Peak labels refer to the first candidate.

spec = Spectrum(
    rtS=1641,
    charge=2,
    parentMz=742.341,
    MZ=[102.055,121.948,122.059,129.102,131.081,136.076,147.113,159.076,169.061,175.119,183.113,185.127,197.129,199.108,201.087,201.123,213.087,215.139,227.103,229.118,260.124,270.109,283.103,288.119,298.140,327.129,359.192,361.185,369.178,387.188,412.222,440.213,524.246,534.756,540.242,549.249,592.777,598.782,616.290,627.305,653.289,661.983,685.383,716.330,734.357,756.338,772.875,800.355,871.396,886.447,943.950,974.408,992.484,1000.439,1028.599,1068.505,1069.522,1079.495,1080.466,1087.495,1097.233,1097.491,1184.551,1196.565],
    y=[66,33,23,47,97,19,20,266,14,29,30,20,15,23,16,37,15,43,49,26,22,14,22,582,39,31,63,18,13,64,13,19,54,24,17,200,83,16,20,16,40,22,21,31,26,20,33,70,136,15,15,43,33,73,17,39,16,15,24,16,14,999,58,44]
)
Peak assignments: y1 (175.119), y3 (361.185), y4 (524.246), y5 (653.289), y6 (800.355), y7 (871.396), y8 (1000.439), y9 (1097.491), y9++ (549.249), y10 (1196.565), y10++ (598.782), b2 (159.076), b3 (288.119), b4 (387.188), y9-NH3 (1080.466), y9-H2O++ (540.242), b3-H2O (270.109), b4-H2O (369.178), a2 (131.081), a3 (260.124), a4 (359.192), int(VP) (197.129), int(PE-CO) (199.108), int(AE) (201.087), int(EV-CO) (201.123), int(PE) (227.103), int(EV) (229.118), int(PEA) (298.140), imm E (102.055), imm Y (136.076)
Best hit: SAEVPEAFEYGER, confident, 99%
Chemical formula: C65H94N16O24 | Backbone bonds with an ion: 10 of 12 | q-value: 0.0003 | Source protein: Lipoprotein (Celly_1418, F0RHY1) | Position in protein: 39-51 | Organism: Cellulophaga lytica | Precursor neutral mass: 1482.667 Da | Specificity: one end was not made by the enzyme | Order not shown by the fragments: S1-A2, G11-E12

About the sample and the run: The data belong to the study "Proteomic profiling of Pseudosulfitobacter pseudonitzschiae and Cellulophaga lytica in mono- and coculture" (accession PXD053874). Species listed for the study: Cellulophaga lytica and Pseudosulfitobacter pseudonitzschiae. Experimental condition: material: cells from agar colonies; medium: RMAR agar (1.2% agar). The protease here was trypsin. Instrument and fragmentation method: Orbitrap Exploris 480, HCD.